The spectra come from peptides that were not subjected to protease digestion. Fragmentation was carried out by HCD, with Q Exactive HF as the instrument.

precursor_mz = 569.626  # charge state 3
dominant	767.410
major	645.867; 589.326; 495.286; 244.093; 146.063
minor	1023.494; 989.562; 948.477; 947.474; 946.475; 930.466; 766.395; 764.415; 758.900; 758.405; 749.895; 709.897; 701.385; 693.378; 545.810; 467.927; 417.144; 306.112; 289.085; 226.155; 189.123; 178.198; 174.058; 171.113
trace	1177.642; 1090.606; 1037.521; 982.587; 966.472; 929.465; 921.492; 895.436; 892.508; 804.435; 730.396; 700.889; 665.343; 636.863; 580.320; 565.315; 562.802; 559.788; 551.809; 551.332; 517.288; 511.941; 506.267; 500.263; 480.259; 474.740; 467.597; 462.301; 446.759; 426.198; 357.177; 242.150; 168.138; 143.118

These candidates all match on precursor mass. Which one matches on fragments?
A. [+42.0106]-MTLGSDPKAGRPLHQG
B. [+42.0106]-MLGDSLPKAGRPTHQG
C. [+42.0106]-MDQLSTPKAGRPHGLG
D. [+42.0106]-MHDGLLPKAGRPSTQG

Option: C; peptide: [+42.0106]-MDQLSTPKAGRPHGLG.

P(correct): 0.99
Annotation: 146.063 = a1, 171.113 = y2-H2O, 174.058 = b1, 189.123 = y2, 226.155 = int(PK), 242.150 = int(QL), 244.093 = int(DQ), 289.085 = b2, 357.177 = int(DQL), 417.144 = b3, 446.759 = y9^2, 480.259 = y5, 495.286 = y10^2, 511.941 = y15^3, 545.810 = y11^2, 580.320 = y12-H2O^2, 589.326 = y12^2, 636.863 = y13-H2O^2, 645.867 = y13^2, 693.378 = y7, 700.889 = y14-H2O^2, 701.385 = y14-NH3^2, 709.897 = y14^2, 758.405 = y15-H2O^2, 758.900 = y15-NH3^2, 764.415 = y8, 767.410 = y15^2, 892.508 = y9, 989.562 = y10, 1090.606 = y11, 1177.642 = y12